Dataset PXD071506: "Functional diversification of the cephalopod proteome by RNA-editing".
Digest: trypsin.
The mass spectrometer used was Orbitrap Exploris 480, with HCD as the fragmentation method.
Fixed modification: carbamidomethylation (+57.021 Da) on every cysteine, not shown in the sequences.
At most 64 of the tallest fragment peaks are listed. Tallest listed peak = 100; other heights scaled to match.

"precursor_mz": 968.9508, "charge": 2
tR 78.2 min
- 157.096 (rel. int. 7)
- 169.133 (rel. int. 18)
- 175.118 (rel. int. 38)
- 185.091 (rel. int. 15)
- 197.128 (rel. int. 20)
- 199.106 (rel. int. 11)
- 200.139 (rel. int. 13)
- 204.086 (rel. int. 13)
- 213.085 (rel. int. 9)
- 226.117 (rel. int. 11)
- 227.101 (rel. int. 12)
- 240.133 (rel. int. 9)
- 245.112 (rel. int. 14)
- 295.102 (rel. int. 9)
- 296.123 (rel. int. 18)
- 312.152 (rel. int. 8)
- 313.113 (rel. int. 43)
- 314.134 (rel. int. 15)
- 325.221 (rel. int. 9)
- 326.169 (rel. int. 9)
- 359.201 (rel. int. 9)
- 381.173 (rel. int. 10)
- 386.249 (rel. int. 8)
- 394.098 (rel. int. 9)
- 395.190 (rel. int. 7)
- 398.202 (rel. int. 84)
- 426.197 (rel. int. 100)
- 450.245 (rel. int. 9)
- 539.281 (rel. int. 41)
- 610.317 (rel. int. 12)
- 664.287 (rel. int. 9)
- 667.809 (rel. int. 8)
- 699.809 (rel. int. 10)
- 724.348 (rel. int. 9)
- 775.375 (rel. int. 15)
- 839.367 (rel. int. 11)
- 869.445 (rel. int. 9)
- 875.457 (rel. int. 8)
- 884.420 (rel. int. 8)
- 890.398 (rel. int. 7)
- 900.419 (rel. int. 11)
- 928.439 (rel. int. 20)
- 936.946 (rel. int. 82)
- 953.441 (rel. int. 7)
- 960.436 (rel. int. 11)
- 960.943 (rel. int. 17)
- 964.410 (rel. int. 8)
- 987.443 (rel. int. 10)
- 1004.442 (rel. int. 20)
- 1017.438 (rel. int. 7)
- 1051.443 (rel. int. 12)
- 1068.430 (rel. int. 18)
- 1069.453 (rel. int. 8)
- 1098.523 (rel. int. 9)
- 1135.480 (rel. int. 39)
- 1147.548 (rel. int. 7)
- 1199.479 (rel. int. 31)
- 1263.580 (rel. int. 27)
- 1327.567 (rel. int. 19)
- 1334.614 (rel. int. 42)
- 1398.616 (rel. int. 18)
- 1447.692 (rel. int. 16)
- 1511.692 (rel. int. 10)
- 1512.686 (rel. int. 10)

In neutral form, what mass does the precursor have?
It comes to 1935.887 Da, via (m/z − 1.00728) × 2.

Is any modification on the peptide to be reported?
Yes. Present: cyclisation to pyroglutamate on the N-terminus and oxidation on M15.

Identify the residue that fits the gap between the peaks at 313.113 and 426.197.
Gap 113.084: leucine or isoleucine (L/I), residue mass 113.084.

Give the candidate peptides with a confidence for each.
1. [Gln->pyro-Glu]-QSNILAKMNDEMEKM[Oxidation]R, probability 0.85
2. [Gln->pyro-Glu]-QSNILAKMNDEM[Oxidation]EKMR, probability 0.15

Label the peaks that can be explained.
175.118 = y1; 450.245 = y3; 839.367 = y6; 1068.430 = y8; 1199.479 = y9; 1327.567 = y10; 664.287 = y10^2; 1398.616 = y11; 699.809 = y11^2; 1511.692 = y12; 313.113 = b3; 426.197 = b4; 539.281 = b5; 610.317 = b6; 869.445 = b8; 1098.523 = b10; 386.249 = y3-CH4SO; 775.375 = y6-CH4SO; 890.398 = y7-CH4SO; 1004.442 = y8-CH4SO; 1135.480 = y9-CH4SO; 1263.580 = y10-CH4SO; 1334.614 = y11-CH4SO; 667.809 = y11-CH4SO^2; 1447.692 = y12-CH4SO; 295.102 = b3-H2O; 398.202 = a4; 936.946 = prec-CH4SO^2; 960.436 = prec-NH3^2; 960.943 = prec-NH3^2+i; 1512.686 = y12+i

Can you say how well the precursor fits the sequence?
That is an error of +0.9 ppm, since the calculated m/z is 968.9499.